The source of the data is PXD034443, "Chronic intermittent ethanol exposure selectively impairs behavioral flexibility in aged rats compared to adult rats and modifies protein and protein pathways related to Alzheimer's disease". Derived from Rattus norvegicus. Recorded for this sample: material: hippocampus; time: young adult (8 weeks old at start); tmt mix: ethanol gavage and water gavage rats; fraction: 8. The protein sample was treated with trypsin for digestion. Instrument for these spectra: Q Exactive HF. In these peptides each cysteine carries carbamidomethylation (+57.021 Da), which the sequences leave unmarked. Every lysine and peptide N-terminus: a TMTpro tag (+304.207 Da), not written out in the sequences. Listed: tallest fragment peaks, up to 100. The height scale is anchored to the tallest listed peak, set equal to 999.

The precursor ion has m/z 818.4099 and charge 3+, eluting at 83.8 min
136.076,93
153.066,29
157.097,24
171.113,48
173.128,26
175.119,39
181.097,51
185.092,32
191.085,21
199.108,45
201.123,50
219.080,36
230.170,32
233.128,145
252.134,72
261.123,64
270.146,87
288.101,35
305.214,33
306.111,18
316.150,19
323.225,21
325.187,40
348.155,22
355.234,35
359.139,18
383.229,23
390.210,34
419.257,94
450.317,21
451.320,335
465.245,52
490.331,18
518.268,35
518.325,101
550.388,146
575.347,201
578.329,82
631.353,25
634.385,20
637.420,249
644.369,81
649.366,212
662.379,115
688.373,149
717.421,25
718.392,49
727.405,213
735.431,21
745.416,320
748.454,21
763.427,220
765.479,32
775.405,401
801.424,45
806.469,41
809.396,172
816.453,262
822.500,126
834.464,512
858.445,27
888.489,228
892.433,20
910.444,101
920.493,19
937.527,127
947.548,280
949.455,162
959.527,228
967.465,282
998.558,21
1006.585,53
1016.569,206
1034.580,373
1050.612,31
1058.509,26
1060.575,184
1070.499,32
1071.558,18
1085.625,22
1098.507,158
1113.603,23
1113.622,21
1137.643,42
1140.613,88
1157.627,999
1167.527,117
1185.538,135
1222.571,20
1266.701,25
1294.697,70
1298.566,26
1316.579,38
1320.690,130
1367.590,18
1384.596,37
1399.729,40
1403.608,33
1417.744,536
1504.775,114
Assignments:
mz,ion
451.320,y1 +K
550.388,y2 +V
637.420,y3 +S
765.479,y4 +Q
822.500,y5 +G
937.527,y6 +D
1050.612,y7 +L
1137.643,y8 +S
465.245,b1 +C
578.329,b2 +L
649.366,b3 +A
809.396,b4 +C
910.444,b5 +T
967.465,b6 +G
1098.507,b7 +M
1185.538,b8 +S
1316.579,b9 +M
1403.608,b10 +S
748.454,y4-NH3
920.493,y6-NH3
631.353,b3-H2O
892.433,b5-H2O
949.455,b6-H2O
1167.527,b8-H2O
1298.566,b9-H2O
288.101,internal SMS-H2O
306.111,internal SMS
316.150,internal SLD
305.214,whole tag
Sequence: CLACTGMSMSLDGQSVK, 99%
Modifications: only the fixed ones
Elemental formula: C88[13C]14H175N23[15N]4O33S4
Mass error: -0.0 ppm
Explained intensity: 27%
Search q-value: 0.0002
Protein: Disks large-associated protein 3 (Dlgap3, P97838)
Residues the ladder does not order: none